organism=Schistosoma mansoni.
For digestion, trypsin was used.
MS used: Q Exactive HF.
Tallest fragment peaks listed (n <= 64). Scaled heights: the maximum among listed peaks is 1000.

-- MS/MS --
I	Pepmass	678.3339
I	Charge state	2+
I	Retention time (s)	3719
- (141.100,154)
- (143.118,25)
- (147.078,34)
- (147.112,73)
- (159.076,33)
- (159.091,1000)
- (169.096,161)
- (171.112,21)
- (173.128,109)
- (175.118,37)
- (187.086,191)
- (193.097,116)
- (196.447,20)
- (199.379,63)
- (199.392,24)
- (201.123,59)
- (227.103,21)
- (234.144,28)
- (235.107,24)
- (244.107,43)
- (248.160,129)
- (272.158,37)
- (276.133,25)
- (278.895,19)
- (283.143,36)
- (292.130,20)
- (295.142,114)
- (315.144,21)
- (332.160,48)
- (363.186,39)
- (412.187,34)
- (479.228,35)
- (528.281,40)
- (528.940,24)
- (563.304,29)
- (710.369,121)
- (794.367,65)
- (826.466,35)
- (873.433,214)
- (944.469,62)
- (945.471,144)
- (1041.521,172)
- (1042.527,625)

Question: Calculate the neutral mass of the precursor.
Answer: 1354.653 Da, found by subtracting 1.00728 from the m/z and multiplying the difference by 2.

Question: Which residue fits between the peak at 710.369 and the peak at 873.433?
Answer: Observed 163.064, residue mass 163.063, matched to tyrosine (Y).

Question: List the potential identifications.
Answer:
#1 AGWPAYFTVDTK | 0.99

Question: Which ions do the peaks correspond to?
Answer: int PA-CO 141.100, y1 147.112, W immonium 159.091, int PA 169.096, int TV-CO 173.128, int TV 201.123, int AY 235.107, int GW 244.107, y2 248.160, b3 315.144, int PAY 332.160, y3 363.186, int YFT 412.187, int PAYF 479.228, y5 563.304, y6 710.369, y7 873.433, y8 944.469, y9 1041.521

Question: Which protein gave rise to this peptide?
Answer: Filamin-related (A0A5K4F659), residues 1492 to 1503; number of other genes with the same peptide: 2.

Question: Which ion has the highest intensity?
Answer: m/z 159.091 is due to W immonium, that is, the immonium ion of tryptophan.